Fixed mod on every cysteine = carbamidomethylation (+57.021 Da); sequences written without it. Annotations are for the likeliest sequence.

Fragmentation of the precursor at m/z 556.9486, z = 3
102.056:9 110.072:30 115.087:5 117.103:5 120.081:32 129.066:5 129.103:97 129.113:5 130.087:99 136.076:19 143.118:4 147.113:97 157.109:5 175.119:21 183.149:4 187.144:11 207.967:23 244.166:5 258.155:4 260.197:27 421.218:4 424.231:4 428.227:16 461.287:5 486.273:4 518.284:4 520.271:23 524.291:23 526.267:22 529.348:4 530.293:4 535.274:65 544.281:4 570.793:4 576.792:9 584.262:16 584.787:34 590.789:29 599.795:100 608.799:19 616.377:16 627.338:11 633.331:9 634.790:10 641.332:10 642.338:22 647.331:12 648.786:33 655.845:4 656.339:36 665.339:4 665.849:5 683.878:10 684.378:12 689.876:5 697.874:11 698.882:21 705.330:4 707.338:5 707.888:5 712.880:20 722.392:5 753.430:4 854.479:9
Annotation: no ion series assigned
Peptide call: unknown
Neutral mass: 1667.824 Da

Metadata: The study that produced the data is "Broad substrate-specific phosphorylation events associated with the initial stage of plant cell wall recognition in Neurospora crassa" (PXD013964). The sample is from Neurospora crassa. Sample details: strain: FGSC 2489; genotype: wild type; medium: Vogel's salts, pre-grown on 2% sucrose; treatment: cellobiose; dose: 0.5%; time: 2 minute; extract: IMAC phosphopeptide enrichment. Acquisition was done on Q Exactive.